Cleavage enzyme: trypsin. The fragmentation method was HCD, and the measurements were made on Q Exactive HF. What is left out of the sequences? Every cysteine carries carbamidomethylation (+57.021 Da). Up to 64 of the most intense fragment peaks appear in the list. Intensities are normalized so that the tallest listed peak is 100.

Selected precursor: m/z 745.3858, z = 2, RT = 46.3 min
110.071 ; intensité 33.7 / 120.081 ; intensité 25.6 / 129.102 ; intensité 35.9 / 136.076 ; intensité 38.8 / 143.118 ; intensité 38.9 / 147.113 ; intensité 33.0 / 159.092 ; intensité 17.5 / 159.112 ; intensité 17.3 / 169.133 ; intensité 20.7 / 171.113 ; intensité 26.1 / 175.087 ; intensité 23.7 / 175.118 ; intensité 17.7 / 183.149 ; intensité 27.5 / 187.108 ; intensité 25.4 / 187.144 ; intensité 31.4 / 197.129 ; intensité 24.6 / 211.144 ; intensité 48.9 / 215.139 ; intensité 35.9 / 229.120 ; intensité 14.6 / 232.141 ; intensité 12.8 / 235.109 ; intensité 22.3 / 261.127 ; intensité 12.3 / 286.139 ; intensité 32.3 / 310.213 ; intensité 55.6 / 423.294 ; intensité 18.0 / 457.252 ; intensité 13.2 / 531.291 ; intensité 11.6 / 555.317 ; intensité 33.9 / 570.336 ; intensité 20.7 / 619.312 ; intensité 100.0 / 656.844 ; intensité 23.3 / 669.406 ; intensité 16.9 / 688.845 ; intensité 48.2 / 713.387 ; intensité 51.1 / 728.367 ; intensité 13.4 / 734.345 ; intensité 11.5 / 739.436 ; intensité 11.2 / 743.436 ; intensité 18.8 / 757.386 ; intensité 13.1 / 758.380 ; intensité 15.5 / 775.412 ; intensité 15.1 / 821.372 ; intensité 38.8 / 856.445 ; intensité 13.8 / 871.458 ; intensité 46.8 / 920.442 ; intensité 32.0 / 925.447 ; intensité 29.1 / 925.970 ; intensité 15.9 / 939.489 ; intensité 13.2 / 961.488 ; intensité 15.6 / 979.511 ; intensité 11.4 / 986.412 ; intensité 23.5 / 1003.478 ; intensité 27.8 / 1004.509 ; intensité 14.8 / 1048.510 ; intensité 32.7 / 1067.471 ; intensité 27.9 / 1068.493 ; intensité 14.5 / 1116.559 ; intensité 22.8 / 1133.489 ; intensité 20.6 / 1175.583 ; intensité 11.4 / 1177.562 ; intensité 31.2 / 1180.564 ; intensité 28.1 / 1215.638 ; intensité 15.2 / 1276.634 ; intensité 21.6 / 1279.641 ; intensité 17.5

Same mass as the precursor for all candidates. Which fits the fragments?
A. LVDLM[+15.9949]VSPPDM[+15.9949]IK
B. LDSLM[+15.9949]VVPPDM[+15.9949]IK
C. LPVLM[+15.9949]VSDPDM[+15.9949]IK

C: LPVLM[+15.9949]VSDPDM[+15.9949]IK. b and y ions matched in the spectrum: 4 for A, 5 for B and 15 for C.

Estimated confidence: 99%
Marked peaks: 619.312 is y5 | 310.213 is b3 | 713.387 is precursor-CH4SO++ | 211.144 is b2 | 688.845 is y12++ | 871.458 is b8 | 821.372 is y7 | 129.102 is y1-H2O | 555.317 is y5-CH4SO | 147.113 is y1 | 920.442 is y8 | 1180.564 is y10 | 1067.471 is y9 | 1003.478 is y9-CH4SO | 183.149 is a2 | 656.844 is y12-CH4SO++ | 1116.559 is y10-CH4SO | 570.336 is b5 | 423.294 is b4 | 1279.641 is y11 | 669.406 is b6 | 1215.638 is y11-CH4SO | 856.445 is y8-CH4SO | 457.252 is int PVLM[+15.9949] | 734.345 is y6